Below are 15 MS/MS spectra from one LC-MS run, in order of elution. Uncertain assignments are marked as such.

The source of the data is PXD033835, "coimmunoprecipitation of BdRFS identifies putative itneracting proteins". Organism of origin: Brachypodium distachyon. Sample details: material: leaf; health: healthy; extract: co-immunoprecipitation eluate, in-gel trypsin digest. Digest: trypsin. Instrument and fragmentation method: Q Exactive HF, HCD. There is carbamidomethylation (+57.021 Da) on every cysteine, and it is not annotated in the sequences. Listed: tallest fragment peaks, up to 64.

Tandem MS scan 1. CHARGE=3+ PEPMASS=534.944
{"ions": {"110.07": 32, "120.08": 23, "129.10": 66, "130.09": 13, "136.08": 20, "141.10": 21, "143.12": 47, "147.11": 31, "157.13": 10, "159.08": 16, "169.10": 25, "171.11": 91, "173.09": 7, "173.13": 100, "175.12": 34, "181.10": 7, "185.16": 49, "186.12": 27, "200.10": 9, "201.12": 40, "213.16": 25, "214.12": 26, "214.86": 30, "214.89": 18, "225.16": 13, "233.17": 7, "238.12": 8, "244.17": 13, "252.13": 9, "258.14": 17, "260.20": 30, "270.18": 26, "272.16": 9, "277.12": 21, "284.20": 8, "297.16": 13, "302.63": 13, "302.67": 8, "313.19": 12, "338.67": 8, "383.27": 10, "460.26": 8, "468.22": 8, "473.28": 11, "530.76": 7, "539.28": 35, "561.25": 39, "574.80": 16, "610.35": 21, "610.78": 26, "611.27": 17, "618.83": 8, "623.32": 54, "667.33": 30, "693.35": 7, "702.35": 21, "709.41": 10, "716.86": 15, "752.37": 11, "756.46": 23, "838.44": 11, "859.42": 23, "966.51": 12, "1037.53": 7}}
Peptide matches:
1) VAVLVGESGDTDRER (prob. 99%)
Taxon: Brachypodium distachyon
Explained peaks: [(143.12, "a2"), (171.11, "b2"), (175.12, "y1"), (270.18, "b3"), (284.20, "int AVL"), (338.67, "y5++"), (383.27, "b4"), (460.26, "y3"), (468.22, "y8++"), (561.25, "y10++"), (610.78, "y11++"), (667.33, "y12++"), (716.86, "y13++"), (752.37, "y14++")]

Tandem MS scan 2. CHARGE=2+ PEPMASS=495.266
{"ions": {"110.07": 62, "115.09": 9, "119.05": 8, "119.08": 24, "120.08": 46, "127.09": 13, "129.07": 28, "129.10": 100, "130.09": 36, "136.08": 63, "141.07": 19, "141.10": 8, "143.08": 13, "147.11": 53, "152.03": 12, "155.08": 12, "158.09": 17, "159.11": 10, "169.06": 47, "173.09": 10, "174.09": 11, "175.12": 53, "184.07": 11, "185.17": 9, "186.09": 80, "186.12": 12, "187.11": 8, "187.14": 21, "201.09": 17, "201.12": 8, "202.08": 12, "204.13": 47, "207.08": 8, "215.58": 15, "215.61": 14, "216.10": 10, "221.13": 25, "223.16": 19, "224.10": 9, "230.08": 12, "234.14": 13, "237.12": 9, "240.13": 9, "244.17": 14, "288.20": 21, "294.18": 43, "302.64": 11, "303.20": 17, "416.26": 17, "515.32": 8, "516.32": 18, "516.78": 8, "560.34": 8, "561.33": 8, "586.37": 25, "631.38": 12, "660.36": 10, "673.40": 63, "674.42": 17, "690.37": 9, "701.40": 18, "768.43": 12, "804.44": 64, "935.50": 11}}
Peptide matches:
1) GQMSGIQLR (prob. 99%)
Taxon: Brachypodium distachyon
Explained peaks: [(158.09, "a2"), (169.06, "b2-NH3"), (175.12, "y1"), (186.09, "b2"), (288.20, "y2"), (416.26, "y3"), (586.37, "y5"), (673.40, "y6"), (804.44, "y7")]

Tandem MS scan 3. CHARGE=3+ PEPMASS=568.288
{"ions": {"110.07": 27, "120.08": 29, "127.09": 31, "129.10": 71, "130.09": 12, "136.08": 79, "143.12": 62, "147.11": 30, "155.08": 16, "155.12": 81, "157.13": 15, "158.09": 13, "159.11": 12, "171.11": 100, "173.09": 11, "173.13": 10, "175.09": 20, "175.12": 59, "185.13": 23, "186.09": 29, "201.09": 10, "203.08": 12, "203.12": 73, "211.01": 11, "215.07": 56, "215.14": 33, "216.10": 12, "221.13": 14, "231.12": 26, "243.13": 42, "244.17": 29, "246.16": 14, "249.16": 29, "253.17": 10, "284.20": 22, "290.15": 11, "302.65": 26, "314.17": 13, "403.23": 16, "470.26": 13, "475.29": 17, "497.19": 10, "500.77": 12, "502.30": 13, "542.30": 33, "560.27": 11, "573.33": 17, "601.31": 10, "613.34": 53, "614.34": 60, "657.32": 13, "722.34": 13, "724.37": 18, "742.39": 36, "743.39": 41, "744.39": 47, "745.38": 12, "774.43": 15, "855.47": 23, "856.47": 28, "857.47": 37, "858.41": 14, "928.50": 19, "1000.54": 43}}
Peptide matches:
1) VMANADTPEDALTARK (prob. 90%)
Taxon: Brachypodium distachyon
Explained peaks: [(129.10, "y1-H2O"), (130.09, "y1-NH3"), (147.11, "y1"), (203.12, "a2"), (231.12, "b2"), (475.29, "y4"), (500.77, "y9++"), (774.43, "y7"), (1000.54, "y9")]

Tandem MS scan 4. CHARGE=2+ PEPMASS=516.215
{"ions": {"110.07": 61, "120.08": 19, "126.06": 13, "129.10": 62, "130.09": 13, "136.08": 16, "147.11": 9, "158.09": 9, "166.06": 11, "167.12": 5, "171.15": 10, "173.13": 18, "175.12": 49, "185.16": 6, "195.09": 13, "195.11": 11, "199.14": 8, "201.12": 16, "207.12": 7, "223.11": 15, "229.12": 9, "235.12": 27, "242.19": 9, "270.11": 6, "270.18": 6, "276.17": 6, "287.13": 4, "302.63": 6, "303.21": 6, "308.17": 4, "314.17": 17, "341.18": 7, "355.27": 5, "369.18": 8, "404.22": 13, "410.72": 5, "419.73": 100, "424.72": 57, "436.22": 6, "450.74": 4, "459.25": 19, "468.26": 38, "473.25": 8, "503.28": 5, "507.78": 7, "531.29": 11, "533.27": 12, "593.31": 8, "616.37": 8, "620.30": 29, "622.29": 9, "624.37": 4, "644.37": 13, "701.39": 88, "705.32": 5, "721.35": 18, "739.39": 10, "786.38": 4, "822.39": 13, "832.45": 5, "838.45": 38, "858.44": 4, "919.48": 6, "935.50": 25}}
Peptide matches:
1) DFM(+15.99)ADMSAK (prob. 90%)
Taxon: Brachypodium distachyon
Explained peaks: [(120.08, "imm. F"), (129.10, "y1-H2O"), (130.09, "y1-NH3"), (147.11, "y1"), (201.12, "y2-NH3"), (436.22, "y4"), (622.29, "y6"), (705.32, "y7-CH4SO")]

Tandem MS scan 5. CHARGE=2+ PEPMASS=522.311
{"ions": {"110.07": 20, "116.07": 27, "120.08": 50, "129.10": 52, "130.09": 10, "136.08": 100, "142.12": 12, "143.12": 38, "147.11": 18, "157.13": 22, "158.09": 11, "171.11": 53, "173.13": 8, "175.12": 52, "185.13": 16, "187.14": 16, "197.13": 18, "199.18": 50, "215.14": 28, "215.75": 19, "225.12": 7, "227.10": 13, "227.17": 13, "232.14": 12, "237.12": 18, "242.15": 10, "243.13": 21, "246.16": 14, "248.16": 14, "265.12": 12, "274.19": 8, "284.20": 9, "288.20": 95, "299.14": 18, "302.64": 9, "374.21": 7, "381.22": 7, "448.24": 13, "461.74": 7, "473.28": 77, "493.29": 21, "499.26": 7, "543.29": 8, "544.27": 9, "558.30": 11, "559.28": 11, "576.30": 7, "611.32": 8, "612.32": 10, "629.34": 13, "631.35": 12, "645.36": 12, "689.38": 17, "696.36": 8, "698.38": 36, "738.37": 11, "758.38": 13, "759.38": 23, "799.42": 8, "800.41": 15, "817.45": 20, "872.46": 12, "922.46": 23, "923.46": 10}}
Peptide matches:
1) LLQLQAETK (prob. 90%)
Taxon: Brachypodium distachyon
Explained peaks: [(129.10, "y1-H2O"), (130.09, "y1-NH3"), (147.11, "y1"), (199.18, "a2"), (227.17, "b2"), (248.16, "y2"), (448.24, "y4"), (576.30, "y5"), (689.38, "y6"), (799.42, "y7-H2O"), (800.41, "y7-NH3"), (817.45, "y7")]

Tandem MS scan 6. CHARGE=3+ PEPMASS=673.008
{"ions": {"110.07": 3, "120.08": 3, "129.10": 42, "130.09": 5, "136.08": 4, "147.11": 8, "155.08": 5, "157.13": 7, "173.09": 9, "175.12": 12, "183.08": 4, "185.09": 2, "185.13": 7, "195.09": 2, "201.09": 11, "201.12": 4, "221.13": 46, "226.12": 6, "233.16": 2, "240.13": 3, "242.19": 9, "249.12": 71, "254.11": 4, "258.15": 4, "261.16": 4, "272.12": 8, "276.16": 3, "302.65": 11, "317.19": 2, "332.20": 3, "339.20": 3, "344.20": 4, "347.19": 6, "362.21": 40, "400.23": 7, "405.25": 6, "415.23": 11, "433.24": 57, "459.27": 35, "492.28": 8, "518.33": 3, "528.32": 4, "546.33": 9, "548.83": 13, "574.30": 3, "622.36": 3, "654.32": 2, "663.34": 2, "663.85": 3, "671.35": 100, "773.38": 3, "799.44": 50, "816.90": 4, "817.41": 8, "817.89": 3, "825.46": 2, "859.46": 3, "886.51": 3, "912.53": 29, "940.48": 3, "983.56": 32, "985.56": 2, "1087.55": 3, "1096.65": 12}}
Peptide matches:
1) EAALSSDQKFDHIDIAEK (prob. 90%)
Taxon: Brachypodium distachyon
Explained peaks: [(110.07, "imm. H"), (120.08, "imm. F"), (129.10, "y1-H2O"), (130.09, "y1-NH3"), (147.11, "y1"), (173.09, "a2"), (183.08, "b2-H2O"), (201.09, "b2"), (254.11, "b3-H2O"), (258.15, "y2-H2O"), (272.12, "b3"), (276.16, "y2"), (347.19, "y3"), (663.34, "y11-H2O++"), (663.85, "y11-NH3++"), (773.38, "y13++"), (816.90, "y14++"), (825.46, "y7"), (940.48, "y8"), (1087.55, "y9")]

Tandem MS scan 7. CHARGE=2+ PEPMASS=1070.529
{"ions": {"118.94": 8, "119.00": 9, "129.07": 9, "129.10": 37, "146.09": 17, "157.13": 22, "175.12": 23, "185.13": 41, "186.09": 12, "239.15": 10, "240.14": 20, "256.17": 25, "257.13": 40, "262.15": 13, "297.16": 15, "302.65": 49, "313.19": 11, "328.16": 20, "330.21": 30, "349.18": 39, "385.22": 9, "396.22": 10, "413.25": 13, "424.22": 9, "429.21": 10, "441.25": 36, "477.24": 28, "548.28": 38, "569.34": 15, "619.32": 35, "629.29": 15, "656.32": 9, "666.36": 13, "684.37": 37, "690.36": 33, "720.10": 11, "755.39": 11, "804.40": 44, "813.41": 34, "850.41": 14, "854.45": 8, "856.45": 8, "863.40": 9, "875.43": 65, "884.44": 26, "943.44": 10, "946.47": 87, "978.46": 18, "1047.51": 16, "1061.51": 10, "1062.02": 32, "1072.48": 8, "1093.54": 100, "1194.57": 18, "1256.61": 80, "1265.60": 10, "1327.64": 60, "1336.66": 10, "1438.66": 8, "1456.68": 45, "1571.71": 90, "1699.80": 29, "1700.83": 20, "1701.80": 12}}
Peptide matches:
1) ALAGQKDEAYFAANAAAQSSR (prob. 99%)
Taxon: Brachypodium distachyon
Explained peaks: [(129.07, "int AG"), (157.13, "a2"), (175.12, "y1"), (185.13, "b2"), (186.09, "int GQ"), (256.17, "b3"), (257.13, "int AGQ"), (262.15, "y2"), (313.19, "b4"), (328.16, "int AANA"), (349.18, "y3"), (385.22, "int AGQK"), (413.25, "a5"), (424.22, "b5-NH3"), (429.21, "int GQKD"), (441.25, "b5"), (477.24, "y4"), (548.28, "y5"), (569.34, "b6"), (619.32, "y6"), (666.36, "b7-H2O"), (684.37, "b7"), (690.36, "y7"), (804.40, "y8"), (813.41, "b8"), (850.41, "y16++"), (875.43, "y9"), (884.44, "b9"), (946.47, "y10"), (978.46, "y19++"), (1047.51, "b10"), (1061.51, "prec-H2O++"), (1062.02, "prec-NH3++"), (1093.54, "y11"), (1194.57, "b11"), (1256.61, "y12"), (1265.60, "b12"), (1327.64, "y13"), (1336.66, "b13"), (1438.66, "y14-H2O"), (1456.68, "y14"), (1571.71, "y15"), (1699.80, "y16")]

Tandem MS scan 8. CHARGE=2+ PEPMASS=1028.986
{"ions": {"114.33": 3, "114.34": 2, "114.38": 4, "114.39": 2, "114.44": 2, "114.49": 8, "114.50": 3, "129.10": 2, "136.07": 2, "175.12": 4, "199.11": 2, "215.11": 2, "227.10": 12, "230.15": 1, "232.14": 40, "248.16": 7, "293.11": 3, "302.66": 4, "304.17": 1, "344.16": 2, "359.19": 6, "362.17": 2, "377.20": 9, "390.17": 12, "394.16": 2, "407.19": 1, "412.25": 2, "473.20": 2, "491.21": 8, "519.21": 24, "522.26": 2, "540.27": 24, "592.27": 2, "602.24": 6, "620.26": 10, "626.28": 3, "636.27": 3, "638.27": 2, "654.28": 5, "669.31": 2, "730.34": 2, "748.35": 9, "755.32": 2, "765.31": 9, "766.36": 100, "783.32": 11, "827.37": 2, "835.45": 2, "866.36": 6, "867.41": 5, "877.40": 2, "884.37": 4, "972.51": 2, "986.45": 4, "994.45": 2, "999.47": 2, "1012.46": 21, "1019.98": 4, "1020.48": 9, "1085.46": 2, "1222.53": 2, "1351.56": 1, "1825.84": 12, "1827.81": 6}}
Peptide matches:
1) VGFVFREHGNSPGYYDGR (prob. 90%)
Taxon: Brachypodium distachyon
Explained peaks: [(129.10, "a2"), (136.07, "imm. Y"), (175.12, "y1"), (215.11, "y2-NH3"), (232.14, "y2"), (304.17, "b3"), (827.37, "y7"), (835.45, "b7"), (877.40, "y15++"), (972.51, "b8"), (1019.98, "prec-H2O++"), (1020.48, "prec-NH3++"), (1085.46, "y10"), (1222.53, "y11"), (1351.56, "y12"), (1825.84, "b16")]

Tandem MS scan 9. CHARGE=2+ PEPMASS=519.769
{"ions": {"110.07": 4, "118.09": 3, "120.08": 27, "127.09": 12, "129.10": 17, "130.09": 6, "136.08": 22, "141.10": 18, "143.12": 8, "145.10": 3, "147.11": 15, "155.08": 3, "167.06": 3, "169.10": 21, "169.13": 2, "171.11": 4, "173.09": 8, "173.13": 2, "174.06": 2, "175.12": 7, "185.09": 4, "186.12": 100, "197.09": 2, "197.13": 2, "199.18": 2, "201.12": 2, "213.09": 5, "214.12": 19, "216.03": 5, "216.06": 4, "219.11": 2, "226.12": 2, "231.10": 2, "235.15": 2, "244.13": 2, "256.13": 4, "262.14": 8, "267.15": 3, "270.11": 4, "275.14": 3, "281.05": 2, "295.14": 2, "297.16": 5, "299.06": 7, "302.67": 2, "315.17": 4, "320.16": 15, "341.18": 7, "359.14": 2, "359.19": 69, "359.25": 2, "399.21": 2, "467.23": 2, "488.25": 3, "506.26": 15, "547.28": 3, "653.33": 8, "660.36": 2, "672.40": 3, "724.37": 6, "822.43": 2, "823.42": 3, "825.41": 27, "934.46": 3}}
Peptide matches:
1) NVTAFFPDK (prob. 99%)
Taxon: Brachypodium distachyon
Explained peaks: [(120.08, "imm. F"), (129.10, "y1-H2O"), (130.09, "y1-NH3"), (145.10, "int TA-CO"), (147.11, "y1"), (155.08, "int TA-H2O"), (173.09, "int TA"), (173.13, "int VT-CO"), (185.09, "int PD-CO"), (186.12, "a2"), (197.09, "b2-NH3"), (201.12, "int VT"), (213.09, "int PD"), (214.12, "b2"), (219.11, "int AF"), (244.13, "y2-H2O"), (262.14, "y2"), (267.15, "int FF-CO"), (295.14, "int FF"), (297.16, "b3-H2O"), (315.17, "b3"), (320.16, "int TAF"), (341.18, "y3-H2O"), (359.19, "y3"), (467.23, "int TAFF"), (488.25, "y4-H2O"), (506.26, "y4"), (653.33, "y5"), (724.37, "y6"), (825.41, "y7")]

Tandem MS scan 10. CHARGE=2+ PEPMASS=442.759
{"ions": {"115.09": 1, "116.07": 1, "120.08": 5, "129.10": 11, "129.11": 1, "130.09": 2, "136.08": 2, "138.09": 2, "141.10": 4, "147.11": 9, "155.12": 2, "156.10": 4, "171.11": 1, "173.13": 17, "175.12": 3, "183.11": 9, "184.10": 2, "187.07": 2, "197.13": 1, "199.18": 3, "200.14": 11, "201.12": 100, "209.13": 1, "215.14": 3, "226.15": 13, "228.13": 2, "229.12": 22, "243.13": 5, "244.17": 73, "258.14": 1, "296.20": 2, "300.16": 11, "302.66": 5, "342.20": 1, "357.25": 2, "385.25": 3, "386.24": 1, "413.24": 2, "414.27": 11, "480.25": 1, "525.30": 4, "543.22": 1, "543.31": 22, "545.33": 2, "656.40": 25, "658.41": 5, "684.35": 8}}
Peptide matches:
1) DLIEGLPK (prob. 99%)
Taxon: Brachypodium distachyon
Explained peaks: [(129.10, "y1-H2O"), (130.09, "y1-NH3"), (147.11, "y1"), (171.11, "int GL"), (187.07, "int EG"), (201.12, "a2"), (215.14, "int IE-CO"), (226.15, "y2-H2O"), (229.12, "b2"), (243.13, "int IE"), (244.17, "y2"), (300.16, "int IEG"), (342.20, "b3"), (357.25, "y3"), (385.25, "y7++"), (413.24, "int LIEG"), (414.27, "y4"), (525.30, "y5-H2O"), (543.31, "y5"), (656.40, "y6")]

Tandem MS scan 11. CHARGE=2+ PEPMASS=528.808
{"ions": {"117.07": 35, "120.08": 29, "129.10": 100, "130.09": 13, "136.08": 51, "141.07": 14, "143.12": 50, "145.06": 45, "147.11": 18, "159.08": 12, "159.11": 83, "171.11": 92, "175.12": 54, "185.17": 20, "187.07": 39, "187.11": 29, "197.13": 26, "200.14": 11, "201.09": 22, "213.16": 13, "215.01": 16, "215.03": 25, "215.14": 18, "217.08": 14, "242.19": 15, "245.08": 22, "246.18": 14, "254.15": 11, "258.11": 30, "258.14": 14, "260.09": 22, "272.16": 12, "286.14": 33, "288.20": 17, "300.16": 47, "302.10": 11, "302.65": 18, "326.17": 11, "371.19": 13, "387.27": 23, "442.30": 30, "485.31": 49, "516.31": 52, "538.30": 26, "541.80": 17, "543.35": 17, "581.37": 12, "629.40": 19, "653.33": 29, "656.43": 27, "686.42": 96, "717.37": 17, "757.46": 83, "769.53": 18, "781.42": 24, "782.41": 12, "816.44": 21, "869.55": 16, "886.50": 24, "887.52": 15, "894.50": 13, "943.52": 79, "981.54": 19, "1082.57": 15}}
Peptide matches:
1) LGEAGLEVLR (prob. 99%)
Taxon: Brachypodium distachyon
Explained peaks: [(143.12, "a2"), (171.11, "b2"), (175.12, "y1"), (258.11, "int GEA"), (272.16, "a3"), (288.20, "y2"), (300.16, "b3"), (371.19, "b4"), (387.27, "y3"), (516.31, "y4"), (629.40, "y5"), (686.42, "y6"), (757.46, "y7"), (886.50, "y8"), (943.52, "y9")]
Probably co-isolated: SGDELTSLKDYVTR, 3+, precursor 528.60. Ions: b2 145.06, b3 260.09, y4 538.30, y5 653.33, y6 781.42, y8 981.54

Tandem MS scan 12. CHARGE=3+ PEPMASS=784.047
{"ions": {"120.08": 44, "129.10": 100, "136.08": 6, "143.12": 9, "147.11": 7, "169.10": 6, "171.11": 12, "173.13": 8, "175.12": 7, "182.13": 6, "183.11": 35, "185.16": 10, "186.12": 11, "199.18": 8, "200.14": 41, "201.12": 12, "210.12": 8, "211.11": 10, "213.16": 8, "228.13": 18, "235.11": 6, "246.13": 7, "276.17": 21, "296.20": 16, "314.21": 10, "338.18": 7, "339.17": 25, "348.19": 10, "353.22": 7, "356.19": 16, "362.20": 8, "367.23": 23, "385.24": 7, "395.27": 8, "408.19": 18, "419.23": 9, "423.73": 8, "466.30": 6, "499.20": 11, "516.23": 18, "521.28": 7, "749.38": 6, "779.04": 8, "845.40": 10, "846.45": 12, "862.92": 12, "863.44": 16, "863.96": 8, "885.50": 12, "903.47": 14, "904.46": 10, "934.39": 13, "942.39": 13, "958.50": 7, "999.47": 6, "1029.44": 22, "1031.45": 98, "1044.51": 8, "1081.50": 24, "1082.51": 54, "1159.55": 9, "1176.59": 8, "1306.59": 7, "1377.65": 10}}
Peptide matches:
1) AAAQTEDGPCVTFVGPGGAGNFVK (prob. 60%)
Explained peaks: [(120.08, "imm. F"), (129.10, "y1-H2O"), (147.11, "y1"), (186.12, "a3"), (338.18, "y7-NH3++"), (423.73, "y9++"), (749.38, "y8"), (846.45, "y9"), (903.47, "y10")]

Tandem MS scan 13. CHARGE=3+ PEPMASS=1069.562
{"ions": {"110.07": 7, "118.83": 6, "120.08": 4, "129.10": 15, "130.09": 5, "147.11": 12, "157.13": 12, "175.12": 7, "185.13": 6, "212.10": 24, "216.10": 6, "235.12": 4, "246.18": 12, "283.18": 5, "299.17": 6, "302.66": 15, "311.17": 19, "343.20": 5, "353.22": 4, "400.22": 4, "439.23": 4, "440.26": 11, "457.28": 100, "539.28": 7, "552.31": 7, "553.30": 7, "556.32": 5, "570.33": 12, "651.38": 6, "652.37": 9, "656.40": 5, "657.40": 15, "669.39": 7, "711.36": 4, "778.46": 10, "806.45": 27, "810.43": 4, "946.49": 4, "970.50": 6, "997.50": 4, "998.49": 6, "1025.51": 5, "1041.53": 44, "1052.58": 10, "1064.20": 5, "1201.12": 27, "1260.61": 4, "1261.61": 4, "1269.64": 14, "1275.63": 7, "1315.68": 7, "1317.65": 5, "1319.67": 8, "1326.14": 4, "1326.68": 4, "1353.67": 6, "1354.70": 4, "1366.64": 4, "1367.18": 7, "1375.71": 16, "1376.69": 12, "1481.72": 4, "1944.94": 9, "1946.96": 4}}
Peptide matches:
1) AINTGLVHPSINQFNREPAVEFDTVPNVK (prob. 90%)
Taxon: Brachypodium distachyon
Explained peaks: [(110.07, "imm. H"), (120.08, "imm. F"), (129.10, "y1-H2O"), (130.09, "y1-NH3"), (147.11, "y1"), (157.13, "a2"), (185.13, "b2"), (212.10, "int PN"), (216.10, "int NT"), (235.12, "int HP"), (246.18, "y2"), (299.17, "b3"), (311.17, "int VPN"), (343.20, "y3-NH3"), (400.22, "b4"), (439.23, "b5-H2O"), (440.26, "y4-NH3"), (457.28, "y4"), (552.31, "b11++"), (553.30, "b6-NH3"), (570.33, "b6"), (651.38, "b7-H2O"), (652.37, "b7-NH3"), (657.40, "y6"), (669.39, "b7"), (778.46, "a8"), (806.45, "b8"), (946.49, "b17++"), (1201.12, "y21++"), (1260.61, "y22-H2O++"), (1269.64, "y22++"), (1275.63, "b23++"), (1315.68, "y12"), (1317.65, "b24-NH3++"), (1326.14, "b24++"), (1367.18, "b25-NH3++"), (1375.71, "b25++")]

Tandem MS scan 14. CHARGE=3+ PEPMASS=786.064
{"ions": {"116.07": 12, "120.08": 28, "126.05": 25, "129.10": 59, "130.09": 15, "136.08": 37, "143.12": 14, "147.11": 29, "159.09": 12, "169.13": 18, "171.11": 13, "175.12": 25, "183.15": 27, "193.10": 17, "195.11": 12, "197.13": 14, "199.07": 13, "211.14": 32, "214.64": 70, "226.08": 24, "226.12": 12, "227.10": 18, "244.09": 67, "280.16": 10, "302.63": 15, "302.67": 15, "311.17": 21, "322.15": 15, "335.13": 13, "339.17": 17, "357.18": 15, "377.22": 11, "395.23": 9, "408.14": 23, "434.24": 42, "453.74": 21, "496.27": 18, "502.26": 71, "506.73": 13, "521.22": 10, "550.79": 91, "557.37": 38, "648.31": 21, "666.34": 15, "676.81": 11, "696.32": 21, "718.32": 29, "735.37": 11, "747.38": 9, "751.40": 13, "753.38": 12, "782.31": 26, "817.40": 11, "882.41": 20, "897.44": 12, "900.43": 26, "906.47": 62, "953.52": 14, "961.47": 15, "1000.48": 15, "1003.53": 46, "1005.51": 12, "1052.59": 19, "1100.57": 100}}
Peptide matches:
1) ENLPPSLTSTSEPPPLFDGTTR (prob. 90%)
Taxon: Brachypodium distachyon
Explained peaks: [(120.08, "imm. F"), (175.12, "y1"), (183.15, "int LP-CO"), (195.11, "int PP"), (211.14, "int LP"), (226.08, "b2-H2O"), (227.10, "int EP"), (244.09, "b2"), (339.17, "b3-H2O"), (357.18, "b3"), (377.22, "y3"), (395.23, "int LPPS"), (434.24, "y4"), (453.74, "y8++"), (496.27, "int PPSLT"), (502.26, "y9++"), (550.79, "y10++"), (696.32, "y6"), (751.40, "b7"), (906.47, "y8"), (1003.53, "y9"), (1100.57, "y10")]

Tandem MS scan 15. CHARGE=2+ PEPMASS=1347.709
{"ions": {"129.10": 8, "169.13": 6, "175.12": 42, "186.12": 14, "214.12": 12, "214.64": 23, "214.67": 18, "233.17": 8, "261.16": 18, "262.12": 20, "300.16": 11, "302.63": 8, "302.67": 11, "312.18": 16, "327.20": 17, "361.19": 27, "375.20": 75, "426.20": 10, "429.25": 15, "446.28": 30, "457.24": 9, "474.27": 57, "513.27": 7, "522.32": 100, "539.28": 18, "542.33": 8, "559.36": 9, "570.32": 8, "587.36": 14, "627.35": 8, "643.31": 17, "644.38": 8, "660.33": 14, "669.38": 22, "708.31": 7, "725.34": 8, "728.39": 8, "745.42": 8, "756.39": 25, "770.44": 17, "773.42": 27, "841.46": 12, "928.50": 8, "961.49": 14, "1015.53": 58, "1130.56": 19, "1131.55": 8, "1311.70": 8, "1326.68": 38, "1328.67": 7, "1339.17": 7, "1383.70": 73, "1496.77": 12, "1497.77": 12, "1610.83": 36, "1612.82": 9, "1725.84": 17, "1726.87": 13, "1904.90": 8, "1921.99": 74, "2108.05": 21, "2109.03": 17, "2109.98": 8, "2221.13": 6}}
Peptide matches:
1) IFNVLGEPVDNLGPVDSSATFPIHR (prob. 99%)
Explained peaks: [(175.12, "y1"), (186.12, "int NV-CO"), (214.12, "int NV"), (233.17, "a2"), (261.16, "b2"), (262.12, "int FN"), (300.16, "int LGE"), (327.20, "int NVL"), (361.19, "int FNV"), (375.20, "b3"), (426.20, "int PVDN"), (446.28, "a4"), (457.24, "b4-NH3"), (474.27, "b4"), (522.32, "y4"), (539.28, "int PVDNL"), (559.36, "a5"), (570.32, "b5-NH3"), (587.36, "b5"), (627.35, "b6-NH3"), (644.38, "b6"), (669.38, "y5"), (745.42, "a7"), (756.39, "b7-NH3"), (770.44, "y6"), (773.42, "b7"), (841.46, "y7"), (928.50, "y8"), (961.49, "y18++"), (1015.53, "y9"), (1130.56, "y10"), (1311.70, "b12"), (1326.68, "y12"), (1339.17, "prec-NH3++"), (1383.70, "y13"), (1610.83, "y15"), (1725.84, "y16"), (1921.99, "y18"), (2108.05, "y20"), (2221.13, "y21")]